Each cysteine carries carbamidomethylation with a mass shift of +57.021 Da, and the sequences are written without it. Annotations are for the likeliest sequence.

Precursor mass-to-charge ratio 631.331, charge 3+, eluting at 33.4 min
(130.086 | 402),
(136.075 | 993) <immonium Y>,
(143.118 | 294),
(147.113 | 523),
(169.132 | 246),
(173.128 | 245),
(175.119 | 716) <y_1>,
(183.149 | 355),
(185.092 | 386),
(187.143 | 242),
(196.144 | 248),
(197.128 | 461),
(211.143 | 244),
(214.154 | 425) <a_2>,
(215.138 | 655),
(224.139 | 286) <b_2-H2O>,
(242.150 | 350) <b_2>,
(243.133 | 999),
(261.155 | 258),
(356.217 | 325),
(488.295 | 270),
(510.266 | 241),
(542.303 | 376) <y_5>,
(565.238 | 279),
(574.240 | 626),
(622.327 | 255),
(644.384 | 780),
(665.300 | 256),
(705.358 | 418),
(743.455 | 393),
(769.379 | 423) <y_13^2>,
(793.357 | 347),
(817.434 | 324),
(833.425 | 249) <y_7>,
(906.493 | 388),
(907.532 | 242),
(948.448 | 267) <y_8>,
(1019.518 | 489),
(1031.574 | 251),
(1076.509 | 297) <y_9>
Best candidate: QLLPVQHQDQYGVNPR
Estimated confidence: 0.99
Explained intensity: 28%
Bonds covered: 7 of 15
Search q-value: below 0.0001
Protein match: WW domain-containing protein (PHATRDRAFT_40080, B7GAE9)
Species: Phaeodactylum tricornutum
Neutral mass: 1890.971 Da
Residues whose order the peaks leave open: Q1-L2, P4-H7, Q10-Y11, G12-P15

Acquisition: The origin of the sample is Phaeodactylum tricornutum. Sample details: material: cells. Protease: trypsin. MS/MS acquired on Q Exactive Plus.